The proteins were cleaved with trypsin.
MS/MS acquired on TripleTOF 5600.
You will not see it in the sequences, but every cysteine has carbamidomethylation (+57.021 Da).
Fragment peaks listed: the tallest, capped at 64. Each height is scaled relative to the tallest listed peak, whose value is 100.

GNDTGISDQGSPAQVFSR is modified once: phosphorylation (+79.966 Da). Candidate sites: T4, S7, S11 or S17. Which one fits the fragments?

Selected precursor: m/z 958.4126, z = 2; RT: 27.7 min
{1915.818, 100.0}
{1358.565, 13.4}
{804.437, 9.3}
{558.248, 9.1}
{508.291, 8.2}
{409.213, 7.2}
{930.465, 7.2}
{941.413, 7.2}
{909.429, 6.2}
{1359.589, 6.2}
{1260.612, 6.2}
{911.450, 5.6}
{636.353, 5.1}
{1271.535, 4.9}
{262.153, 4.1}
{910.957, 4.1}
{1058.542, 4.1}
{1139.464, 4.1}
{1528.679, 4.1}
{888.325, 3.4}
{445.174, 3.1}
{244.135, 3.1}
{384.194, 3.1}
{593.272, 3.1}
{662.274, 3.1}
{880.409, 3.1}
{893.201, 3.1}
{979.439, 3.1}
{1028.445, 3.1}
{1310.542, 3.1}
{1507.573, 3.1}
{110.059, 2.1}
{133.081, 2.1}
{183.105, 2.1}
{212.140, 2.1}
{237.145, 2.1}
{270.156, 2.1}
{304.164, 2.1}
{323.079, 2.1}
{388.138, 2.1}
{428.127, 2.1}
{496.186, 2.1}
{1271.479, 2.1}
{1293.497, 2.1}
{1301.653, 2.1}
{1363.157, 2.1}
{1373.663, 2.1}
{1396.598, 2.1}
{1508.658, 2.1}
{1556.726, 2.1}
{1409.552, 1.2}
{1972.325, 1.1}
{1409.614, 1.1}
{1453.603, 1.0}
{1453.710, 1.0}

The peptide is GNDTGISDQGS(ph)PAQVFSR, with the modification on S11. Putting the modification on S11 matches y9 at 1028.445 and y11 at 1271.535; putting it on S7 does not. The ions y3 at 409.213, y4 at 508.291 and y7 at 804.437 fit S11 and not S17. The ions b6 at 558.248, y11 at 1271.535 and y12 at 1358.565 fit S11 and not T4.

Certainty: almost certain
Explained peaks: {"y2": 262.15, "y3": 409.21, "b5": 445.17, "y4": 508.29, "b6": 558.25, "y5": 636.35, "y7": 804.44, "precursor-H3PO4++": 909.43, "y9-H3PO4": 930.47, "y9": 1028.45, "y10-H3PO4": 1058.54, "y12-H3PO4": 1260.61, "y11": 1271.54, "b14-H3PO4": 1310.54, "y12": 1358.57, "y13-H3PO4": 1373.66, "b15-H3PO4": 1409.61, "y14": 1528.68, "b16-H3PO4": 1556.73, "precursor": 1915.82}